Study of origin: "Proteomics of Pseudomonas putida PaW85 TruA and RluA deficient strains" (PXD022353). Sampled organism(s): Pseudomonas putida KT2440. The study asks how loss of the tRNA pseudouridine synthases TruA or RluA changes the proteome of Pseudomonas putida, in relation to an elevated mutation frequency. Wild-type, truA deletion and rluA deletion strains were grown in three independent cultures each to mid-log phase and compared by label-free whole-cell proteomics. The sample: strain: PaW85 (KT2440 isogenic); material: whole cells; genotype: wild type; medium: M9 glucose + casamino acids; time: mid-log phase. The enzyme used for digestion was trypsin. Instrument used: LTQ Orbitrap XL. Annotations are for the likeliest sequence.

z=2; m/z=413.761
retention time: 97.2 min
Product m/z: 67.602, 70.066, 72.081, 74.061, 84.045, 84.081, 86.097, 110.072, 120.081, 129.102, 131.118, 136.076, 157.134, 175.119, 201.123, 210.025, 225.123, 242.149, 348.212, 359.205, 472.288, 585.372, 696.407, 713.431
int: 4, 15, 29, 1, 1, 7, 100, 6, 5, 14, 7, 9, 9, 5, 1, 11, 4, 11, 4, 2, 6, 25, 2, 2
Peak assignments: 70.066 Imm-P | 84.045 Imm-Q-NH3 | 86.097 Imm-L/I | 175.119 y1 | 201.123 internal LS | 225.123 b2-NH3 | 242.149 b2 | 348.212 y6-H2O(2+) | 359.205 y3 | 472.288 y4 | 585.372 y5 | 696.407 y6-NH3 | 713.431 y6
Shortlist:
1. IQLLSPR	0.98
Modifications: none
Monoisotopic mass: 825.5072 Da
Explained intensity: 64%
Cleavages seen: 5 of 6
Protein: DNA mismatch repair protein MutL (mutL, Q88DD1)
Order taken from the database: S5-P6